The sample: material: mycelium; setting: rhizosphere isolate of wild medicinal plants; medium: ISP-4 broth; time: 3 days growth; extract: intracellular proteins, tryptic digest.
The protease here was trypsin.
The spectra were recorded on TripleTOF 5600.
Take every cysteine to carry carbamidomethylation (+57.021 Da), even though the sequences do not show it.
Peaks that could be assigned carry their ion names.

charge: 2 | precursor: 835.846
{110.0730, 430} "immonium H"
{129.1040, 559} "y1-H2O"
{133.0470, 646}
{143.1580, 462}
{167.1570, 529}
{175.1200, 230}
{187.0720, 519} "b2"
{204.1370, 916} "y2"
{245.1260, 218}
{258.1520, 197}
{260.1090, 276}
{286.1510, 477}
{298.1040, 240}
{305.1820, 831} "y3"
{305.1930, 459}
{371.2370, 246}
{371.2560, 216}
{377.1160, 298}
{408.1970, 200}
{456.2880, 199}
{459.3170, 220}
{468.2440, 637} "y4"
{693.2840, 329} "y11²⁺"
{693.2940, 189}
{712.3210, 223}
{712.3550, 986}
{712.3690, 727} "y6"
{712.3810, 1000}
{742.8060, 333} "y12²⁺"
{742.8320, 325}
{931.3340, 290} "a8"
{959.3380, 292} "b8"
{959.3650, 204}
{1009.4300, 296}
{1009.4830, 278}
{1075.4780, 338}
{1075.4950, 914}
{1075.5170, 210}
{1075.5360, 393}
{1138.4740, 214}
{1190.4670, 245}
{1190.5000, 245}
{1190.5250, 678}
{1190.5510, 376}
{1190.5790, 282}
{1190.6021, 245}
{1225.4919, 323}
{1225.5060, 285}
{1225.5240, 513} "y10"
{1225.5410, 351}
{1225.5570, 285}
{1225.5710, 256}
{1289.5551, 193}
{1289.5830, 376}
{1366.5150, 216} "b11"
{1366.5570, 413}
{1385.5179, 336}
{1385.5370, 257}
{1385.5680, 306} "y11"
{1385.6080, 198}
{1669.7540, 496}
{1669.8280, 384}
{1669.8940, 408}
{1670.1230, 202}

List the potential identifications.
ADVCSECHPFYTGK
Confidence: very strong, 99%

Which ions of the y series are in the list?
y2, y3, y4, y6, y10, y11 and y12.

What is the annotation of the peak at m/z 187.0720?
At m/z 187.0720: b2, corresponding to the first 2 residues (AD), charge 1+.

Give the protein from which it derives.
Large ribosomal subunit protein bL31 (rpmE, A0A2U8NL55), residues 35 to 48.